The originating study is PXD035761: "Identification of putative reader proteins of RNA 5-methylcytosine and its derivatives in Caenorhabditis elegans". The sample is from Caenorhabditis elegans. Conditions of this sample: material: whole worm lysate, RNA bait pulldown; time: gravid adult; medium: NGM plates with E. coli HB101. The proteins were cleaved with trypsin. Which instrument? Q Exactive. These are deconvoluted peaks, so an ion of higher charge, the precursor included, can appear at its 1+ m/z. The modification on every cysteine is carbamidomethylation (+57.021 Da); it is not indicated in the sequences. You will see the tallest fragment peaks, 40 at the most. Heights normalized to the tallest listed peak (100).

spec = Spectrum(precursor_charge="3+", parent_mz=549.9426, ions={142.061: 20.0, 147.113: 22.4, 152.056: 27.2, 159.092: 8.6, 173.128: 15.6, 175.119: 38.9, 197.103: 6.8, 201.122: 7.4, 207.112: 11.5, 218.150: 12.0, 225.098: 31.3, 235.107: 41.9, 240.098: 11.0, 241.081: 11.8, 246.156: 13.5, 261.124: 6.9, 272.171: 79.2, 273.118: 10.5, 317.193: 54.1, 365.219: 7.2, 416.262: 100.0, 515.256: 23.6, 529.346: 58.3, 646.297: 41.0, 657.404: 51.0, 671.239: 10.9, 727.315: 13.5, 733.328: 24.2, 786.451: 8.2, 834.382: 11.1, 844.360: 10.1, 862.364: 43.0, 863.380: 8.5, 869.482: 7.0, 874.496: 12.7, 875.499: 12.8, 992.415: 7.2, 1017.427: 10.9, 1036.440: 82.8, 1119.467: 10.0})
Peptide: GRETAMSEEQLVAAR [99%]
Modified residues: none
Chemical formula: C66H114N22O25S
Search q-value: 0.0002
Protein: Probable arginine--tRNA ligase, cytoplasmic (rars-1, Q19825)
Taxon: Caenorhabditis elegans
Precursor neutral mass: 1646.806 Da
Order taken from the database: G1-A5
Fragment ions:
| m/z | ion |
|---|---|
| 175.12 | y1 |
| 197.10 | b2-NH3 |
| 246.16 | y2 |
| 317.19 | y3 |
| 416.26 | y4 |
| 515.26 | b5 |
| 529.35 | y5 |
| 646.30 | b6 |
| 657.40 | y6 |
| 733.33 | b7 |
| 786.45 | y7 |
| 834.38 | a8 |
| 844.36 | b8-H2O |
| 862.36 | b8 |
| 1119.47 | b10 |